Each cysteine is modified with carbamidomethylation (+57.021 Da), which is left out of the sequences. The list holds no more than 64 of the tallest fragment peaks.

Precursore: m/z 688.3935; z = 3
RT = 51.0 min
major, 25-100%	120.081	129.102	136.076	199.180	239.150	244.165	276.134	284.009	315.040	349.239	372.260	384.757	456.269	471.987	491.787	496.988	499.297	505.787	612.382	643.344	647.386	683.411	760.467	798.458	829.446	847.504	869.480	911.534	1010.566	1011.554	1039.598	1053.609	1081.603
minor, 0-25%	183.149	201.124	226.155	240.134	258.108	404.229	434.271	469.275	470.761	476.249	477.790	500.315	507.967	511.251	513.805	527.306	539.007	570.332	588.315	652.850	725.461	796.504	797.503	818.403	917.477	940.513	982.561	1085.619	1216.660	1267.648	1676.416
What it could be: {"RKVDIIADAAYSIFQKPK": "high, 99%"}
Mods: none
Molecular formula: C95H155N25O26
Monoisotopic mass: 2062.1575 Da
Error: +0.6 ppm
Share of listed intensity explained: 57%
Cleavages seen: 13 of 17
Observed mass: 2062.159 Da
Stretches of unproven order: R1-D4, P17-K18
Peak identities:
y2+ 244.165
y3+ 372.260
y4+ 500.315
y5+ 647.386
y6+ 760.467
y7+ 847.504
y8+ 1010.566
y8++ 505.787
y9+ 1081.603
b4+ 499.297
b5+ 612.382
b6+ 725.461
b7+ 796.504
b8+ 911.534
b8++ 456.269
b9+ 982.561
b9++ 491.787
b10+ 1053.609
b10++ 527.306
b11+ 1216.660
y1-H2O+ 129.102
y2-H2O+ 226.155
b12-H2O++ 643.344
SI internal 201.124
ADA internal 258.108
FQ internal 276.134
FQK internal 404.229
SIFQ internal 476.249
imm(F) 120.081
imm(Y) 136.076

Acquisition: Derived from Homo sapiens. MS/MS fragmentation: HCD.